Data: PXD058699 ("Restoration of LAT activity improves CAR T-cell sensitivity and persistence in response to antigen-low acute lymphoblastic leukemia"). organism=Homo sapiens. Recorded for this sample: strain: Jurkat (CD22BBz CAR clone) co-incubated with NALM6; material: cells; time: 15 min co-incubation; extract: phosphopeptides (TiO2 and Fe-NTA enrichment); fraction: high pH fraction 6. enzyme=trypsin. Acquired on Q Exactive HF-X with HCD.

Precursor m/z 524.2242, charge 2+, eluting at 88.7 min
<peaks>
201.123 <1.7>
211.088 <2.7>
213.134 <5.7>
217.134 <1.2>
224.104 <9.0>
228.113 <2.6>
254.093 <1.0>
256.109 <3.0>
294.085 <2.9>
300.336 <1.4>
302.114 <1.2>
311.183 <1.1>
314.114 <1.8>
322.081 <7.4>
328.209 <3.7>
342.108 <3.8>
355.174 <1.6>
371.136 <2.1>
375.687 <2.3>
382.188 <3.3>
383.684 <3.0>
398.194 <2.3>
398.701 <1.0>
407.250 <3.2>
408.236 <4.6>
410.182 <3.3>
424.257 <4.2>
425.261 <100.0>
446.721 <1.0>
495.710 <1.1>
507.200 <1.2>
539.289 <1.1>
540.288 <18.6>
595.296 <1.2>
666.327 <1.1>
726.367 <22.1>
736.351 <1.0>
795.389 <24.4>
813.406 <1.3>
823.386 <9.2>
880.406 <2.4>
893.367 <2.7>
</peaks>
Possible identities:
- GPS(ph)WDPFR(+6), very strong, 99%
Elemental formula: C39[13C]6H61N12O15P | Mass error: +1.9 ppm | Explained intensity: 78% | Bonds covered: 6 of 7 | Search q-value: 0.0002 | From protein: Heat shock protein beta-1 (HSPB1, P04792) | Protein's organism: Homo sapiens | Observed mass: 1046.434 Da | Order taken from the database: F7-R8
Marked peaks:
328.209	y2
425.261	y3
540.288	y4
726.367	y5
893.367	y6
495.710	y7^2
322.081	b3
311.183	y2-NH3
407.250	y3-H2O
408.236	y3-NH3
355.174	y5-NH3^2
795.389	y6-H3PO4
398.194	y6-H3PO4^2
446.721	y7-H3PO4^2
224.104	b3-H3PO4
410.182	b4-H3PO4
294.085	a3
302.114	int. WD